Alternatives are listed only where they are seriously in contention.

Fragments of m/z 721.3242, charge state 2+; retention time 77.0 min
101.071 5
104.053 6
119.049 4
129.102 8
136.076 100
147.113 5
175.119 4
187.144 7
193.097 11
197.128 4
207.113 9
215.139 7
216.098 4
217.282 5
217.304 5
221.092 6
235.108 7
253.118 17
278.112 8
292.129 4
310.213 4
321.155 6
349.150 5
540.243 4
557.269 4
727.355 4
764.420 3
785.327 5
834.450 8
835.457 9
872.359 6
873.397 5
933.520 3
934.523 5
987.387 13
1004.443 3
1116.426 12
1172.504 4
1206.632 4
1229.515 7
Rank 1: GVGSNAATSQMAGGYA (high)
Mods: none
Chemical formula: C58H92N18O23S
Monoisotopic mass: 1440.6303 Da
Backbone bonds with an ion: 4 of 15
Stretches of unproven order: G1-A7, T8-Q10, A12-G14, Y15-A16
Fragment annotation: Q immonium at 101.071 | M immonium at 104.053 | a2 at 129.102 | Y immonium at 136.076 | int(GY-CO) at 193.097 | int(SQ) at 216.098 | int(GY) at 221.092 | y2-H2O at 235.108 | y2 at 253.118 | int(GGY) at 278.112 | y3-H2O at 292.129 | y4-H2O at 349.150 | b7-NH3 at 540.243 | b7 at 557.269 | b10 at 873.397 | b11 at 1004.443 | b14-NH3 at 1172.504

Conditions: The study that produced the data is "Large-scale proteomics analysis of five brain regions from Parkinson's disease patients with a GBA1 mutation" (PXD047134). The specimen is from Homo sapiens. Sample conditions: material: brain tissue; clinical group: control. Enzyme used for proteolysis: trypsin. Mass spectrometer: Q Exactive HF. Fragmentation method: HCD.